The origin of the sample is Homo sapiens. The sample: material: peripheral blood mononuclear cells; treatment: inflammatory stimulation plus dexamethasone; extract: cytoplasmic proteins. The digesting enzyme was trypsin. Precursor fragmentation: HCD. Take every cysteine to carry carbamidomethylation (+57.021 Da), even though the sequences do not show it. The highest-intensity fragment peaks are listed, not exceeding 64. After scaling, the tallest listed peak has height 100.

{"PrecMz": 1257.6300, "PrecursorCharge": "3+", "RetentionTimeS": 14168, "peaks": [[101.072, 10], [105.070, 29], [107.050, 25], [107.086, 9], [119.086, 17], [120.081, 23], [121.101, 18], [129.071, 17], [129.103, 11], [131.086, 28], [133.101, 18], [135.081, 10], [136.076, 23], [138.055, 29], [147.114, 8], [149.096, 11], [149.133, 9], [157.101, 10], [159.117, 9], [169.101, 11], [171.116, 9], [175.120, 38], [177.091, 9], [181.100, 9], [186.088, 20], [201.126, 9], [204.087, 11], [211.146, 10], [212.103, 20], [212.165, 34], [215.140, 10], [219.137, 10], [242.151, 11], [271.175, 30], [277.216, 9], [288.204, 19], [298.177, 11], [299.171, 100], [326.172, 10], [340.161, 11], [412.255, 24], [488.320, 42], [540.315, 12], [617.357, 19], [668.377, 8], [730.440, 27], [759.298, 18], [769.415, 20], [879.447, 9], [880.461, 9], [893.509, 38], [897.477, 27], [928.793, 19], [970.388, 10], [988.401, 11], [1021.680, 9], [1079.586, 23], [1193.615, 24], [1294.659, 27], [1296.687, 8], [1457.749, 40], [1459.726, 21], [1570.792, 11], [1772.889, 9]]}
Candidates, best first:
1. NALLQQTQPLDSCGEQTITTLYTNWYLESLLR with an M+1 precursor (prob. 0.90)
Intensity explained: 53%
Cleavages seen: 18 of 31
Neutral mass: 3769.868 Da (M+1 peak)
Order taken from the database: N1-A2, P9-I18, T19-L21, S29-L30
Peak assignments:
101.07	Imm-Q
136.08	Imm-Y
175.12	y1
186.09	b2
211.15	internal PL
215.14	internal TI
242.15	internal LQ
271.18	a3
288.20	y2
299.17	b3
326.17	internal PLD
412.26	b4
488.32	y4
540.32	b5
617.36	y5
668.38	b6
730.44	y6
769.42	b7
880.46	b8-NH3
893.51	y7
897.48	b8
1079.59	y8
1193.62	y9
1294.66	y10
1457.75	y11
1772.89	y14